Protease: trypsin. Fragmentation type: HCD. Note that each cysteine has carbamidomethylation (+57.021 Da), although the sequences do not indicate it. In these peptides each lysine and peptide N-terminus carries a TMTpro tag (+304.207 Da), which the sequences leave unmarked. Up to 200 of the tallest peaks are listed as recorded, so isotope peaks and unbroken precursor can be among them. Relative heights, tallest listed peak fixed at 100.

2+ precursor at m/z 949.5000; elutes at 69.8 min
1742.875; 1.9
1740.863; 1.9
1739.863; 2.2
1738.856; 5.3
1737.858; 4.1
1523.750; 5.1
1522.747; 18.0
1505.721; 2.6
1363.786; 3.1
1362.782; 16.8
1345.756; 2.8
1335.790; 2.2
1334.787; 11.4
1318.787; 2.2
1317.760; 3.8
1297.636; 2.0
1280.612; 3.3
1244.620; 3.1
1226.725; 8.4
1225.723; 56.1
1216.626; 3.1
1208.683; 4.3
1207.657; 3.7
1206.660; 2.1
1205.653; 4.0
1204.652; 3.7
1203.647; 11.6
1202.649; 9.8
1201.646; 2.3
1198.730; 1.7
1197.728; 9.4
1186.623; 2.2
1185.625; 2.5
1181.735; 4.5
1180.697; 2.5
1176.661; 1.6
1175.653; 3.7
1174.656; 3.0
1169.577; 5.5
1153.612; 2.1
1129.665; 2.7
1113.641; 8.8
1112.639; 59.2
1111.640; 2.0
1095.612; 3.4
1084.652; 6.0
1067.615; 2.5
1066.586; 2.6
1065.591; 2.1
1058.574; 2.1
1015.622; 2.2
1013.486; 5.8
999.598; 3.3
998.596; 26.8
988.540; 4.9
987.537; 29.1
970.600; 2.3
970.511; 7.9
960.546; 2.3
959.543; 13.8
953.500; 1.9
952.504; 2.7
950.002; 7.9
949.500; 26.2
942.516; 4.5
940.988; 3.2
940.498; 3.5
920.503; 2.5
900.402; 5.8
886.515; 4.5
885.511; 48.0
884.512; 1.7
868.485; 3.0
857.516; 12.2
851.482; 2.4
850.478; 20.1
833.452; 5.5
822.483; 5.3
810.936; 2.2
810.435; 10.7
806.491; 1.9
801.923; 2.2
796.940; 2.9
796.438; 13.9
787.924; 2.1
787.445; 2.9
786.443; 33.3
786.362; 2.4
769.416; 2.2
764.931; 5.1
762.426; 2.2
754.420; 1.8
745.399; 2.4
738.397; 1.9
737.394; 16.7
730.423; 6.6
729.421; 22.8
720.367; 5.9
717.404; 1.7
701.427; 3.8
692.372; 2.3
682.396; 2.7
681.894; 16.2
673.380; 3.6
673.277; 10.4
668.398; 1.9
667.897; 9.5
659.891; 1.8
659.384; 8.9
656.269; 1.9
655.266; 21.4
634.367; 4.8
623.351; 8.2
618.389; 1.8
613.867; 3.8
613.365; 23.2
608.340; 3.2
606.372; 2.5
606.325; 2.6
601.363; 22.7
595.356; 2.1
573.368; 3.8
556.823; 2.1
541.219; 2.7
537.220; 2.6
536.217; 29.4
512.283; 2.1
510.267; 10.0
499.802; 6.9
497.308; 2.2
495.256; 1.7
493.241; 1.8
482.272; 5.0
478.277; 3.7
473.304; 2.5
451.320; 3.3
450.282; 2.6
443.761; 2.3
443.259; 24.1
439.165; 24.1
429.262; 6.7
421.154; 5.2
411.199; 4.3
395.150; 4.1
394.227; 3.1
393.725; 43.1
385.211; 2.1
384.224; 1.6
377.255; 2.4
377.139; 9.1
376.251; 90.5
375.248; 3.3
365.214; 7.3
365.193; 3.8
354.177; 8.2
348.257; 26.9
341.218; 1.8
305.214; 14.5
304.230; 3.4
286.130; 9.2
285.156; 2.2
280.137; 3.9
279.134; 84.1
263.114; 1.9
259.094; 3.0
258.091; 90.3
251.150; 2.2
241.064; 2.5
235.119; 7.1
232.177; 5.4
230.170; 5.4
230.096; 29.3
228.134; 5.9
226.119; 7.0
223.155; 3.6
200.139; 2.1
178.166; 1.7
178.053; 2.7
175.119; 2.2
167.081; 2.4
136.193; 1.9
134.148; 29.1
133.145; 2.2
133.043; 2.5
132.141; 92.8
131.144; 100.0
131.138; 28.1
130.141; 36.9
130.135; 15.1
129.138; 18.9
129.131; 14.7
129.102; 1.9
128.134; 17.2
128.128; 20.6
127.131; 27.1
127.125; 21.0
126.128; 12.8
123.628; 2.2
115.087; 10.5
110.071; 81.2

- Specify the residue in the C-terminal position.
  That is tyrosine (Y).

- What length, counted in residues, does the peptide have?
  14 residues long.

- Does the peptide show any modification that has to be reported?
  None to report.

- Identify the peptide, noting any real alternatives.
  APQQGVLNLHPCPY
Probability: 0.99
Close rivals: -

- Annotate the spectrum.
  110.07 (imm. H); 126.13 (reporter); 127.13 (reporter); 127.13 (reporter); 128.13 (reporter); 128.13 (reporter); 129.13 (reporter); 129.14 (reporter); 130.14 (reporter); 130.14 (reporter); 131.14 (reporter); 131.14 (reporter); 132.14 (reporter); 133.04 (imm. C(cam)); 133.15 (reporter); 134.15 (reporter); 200.14 (int(LN-CO)); 223.16 (int(LH-CO)); 226.12 (int(PQ)); 228.13 (int(LN)); 230.10 (int(PC-CO)); 235.12 (int(HP)); 251.15 (int(LH)); 258.09 (int(PC)); 259.09 (int(PC) isotope); 279.13 (y2); 280.14 (y2 isotope); 285.16 (int(QGV)); 305.21 (tag ion); 341.22 (int(LNL)); 348.26 (a1); 354.18 (int(PQQ)); 365.19 (int(NLH)); 376.25 (b1); 377.26 (b1 isotope); 384.22 (int(GVLN)); 395.15 (int(HPC)); 411.20 (int(PQQG)); 421.15 (y3-H2O); 439.17 (y3); 473.30 (b2); 478.28 (int(LNLH)); 510.27 (int(PQQGV)); 536.22 (y4); 537.22 (y4 isotope); 573.37 (a3); 601.36 (b3); 623.35 (int(PQQGVL)); 673.28 (y5); 673.38 (b10-NH3++); 681.89 (b10++); 682.40 (b10++ isotope); 701.43 (a4); 729.42 (b4); 730.42 (b4 isotope); 769.42 (b5-NH3); 786.36 (y6); 786.44 (b5); 787.45 (b5 isotope); 801.92 (b12-NH3++); 810.44 (b12++); 810.94 (b12++ isotope); 857.52 (a6); 868.49 (b6-NH3); 885.51 (b6); 886.52 (b6 isotope); 900.40 (y7); 940.50 (parent-H2O++); 940.99 (parent-NH3++); 949.50 (parent++); 950.00 (parent++ isotope); 970.60 (a7); 998.60 (b7); 999.60 (b7 isotope); 1013.49 (y8); 1095.61 (b8-NH3); 1112.64 (b8); 1113.64 (b8 isotope); 1169.58 (y10); 1197.73 (a9); 1198.73 (a9 isotope); 1225.72 (b9); 1226.73 (b9 isotope); 1280.61 (y11-NH3); 1297.64 (y11); 1334.79 (a10); 1335.79 (a10 isotope); 1345.76 (b10-NH3); 1362.78 (b10); 1363.79 (b10 isotope); 1505.72 (y13-NH3); 1522.75 (y13); 1523.75 (y13 isotope)

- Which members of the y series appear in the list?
  y2, y3, y4, y5, y6, y7, y8, y10, y11 and y13.

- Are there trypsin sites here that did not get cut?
  No missed cleavages.

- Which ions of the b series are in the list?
  b1, b2, b3, b4, b5, b6, b7, b8, b9, b10 and b12.

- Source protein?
  Laminin subunit alpha-5 (Lama5, Q61001, Mus musculus), residues 1139 to 1152.